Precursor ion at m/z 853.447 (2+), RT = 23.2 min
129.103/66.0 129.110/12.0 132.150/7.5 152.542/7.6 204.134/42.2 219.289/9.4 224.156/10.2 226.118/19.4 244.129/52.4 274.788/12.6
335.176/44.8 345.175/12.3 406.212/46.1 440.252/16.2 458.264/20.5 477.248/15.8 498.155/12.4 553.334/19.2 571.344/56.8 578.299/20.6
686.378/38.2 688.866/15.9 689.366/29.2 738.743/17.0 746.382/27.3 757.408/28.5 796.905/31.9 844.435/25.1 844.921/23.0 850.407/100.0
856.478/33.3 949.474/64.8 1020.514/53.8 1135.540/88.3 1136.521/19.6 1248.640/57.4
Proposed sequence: ITDKLDAVGNTTAAMGK (very high)
Modifications: none
Formula: C71H124N20O26S
Bonds covered: 13 of 16
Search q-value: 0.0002
Peak assignments:
129.103: y1-H2O
204.134: y2
244.129: internal-DK
335.176: y3
345.175: internal-TDK
406.212: y4
440.252: b4-H2O
458.264: b4
477.248: y5
553.334: b5-H2O
571.344: b5
578.299: y6
686.378: b6
688.866: y14^2+
746.382: y15^2+
757.408: b7
796.905: y16^2+
844.435: parent-H2O^2+
844.921: parent-NH3^2+
850.407: y9
856.478: b8
949.474: y10
1020.514: y11
1135.540: y12
1248.640: y13

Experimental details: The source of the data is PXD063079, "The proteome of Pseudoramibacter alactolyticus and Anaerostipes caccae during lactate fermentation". The study covers Anaerostipes caccae and Pseudoramibacter alactolyticus. The proteins had been digested by trypsin. These are HCD spectra acquired on Q Exactive.